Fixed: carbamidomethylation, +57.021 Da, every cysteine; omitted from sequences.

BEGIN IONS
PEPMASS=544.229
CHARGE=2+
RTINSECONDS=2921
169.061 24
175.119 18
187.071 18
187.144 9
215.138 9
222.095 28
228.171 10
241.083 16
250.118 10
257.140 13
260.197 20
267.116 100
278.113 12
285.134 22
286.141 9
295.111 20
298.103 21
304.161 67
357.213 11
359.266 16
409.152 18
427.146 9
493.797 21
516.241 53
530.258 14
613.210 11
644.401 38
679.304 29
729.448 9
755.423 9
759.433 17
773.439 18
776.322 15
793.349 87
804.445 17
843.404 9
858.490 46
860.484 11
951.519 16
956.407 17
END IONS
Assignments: 175.12 [y1 +R] | 304.16 [y2 +E] | 516.24 [y4 +PD] | 679.30 [y5 +Y] | 793.35 [y6 +N] | 956.41 [y7 +Y] | 295.11 [b2 +MY] | 409.15 [b3 +N] | 776.32 [y6-NH3] | 267.12 [a2] | 250.12 [int(YN-CO)] | 278.11 [int(YN)]
Sequence: MYNYPDER (almost certain, 99%)
Modifications: none | Formula: C47H66N12O16S | Intensity explained: 49% | Bond coverage: 6 of 7 | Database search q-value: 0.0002 | Protein match: Tryptophan synthase beta chain 1 (trpB1, O66923) | Residues: 1-8 | Organism: Aquifex aeolicus | Neutral mass: 1086.443 Da | Residues whose order the peaks leave open: P5-D6

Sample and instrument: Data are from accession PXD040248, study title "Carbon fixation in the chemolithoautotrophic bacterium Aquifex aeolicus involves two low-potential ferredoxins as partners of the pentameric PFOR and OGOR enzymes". Source organism: Aquifex aeolicus. Sample conditions: strain: VF5; material: cells; medium: SME mineral medium with H2/CO2 and thiosulfate; time: late exponential phase; extract: soluble fraction. The proteins had been digested by trypsin. Instrument: Q Exactive, HCD.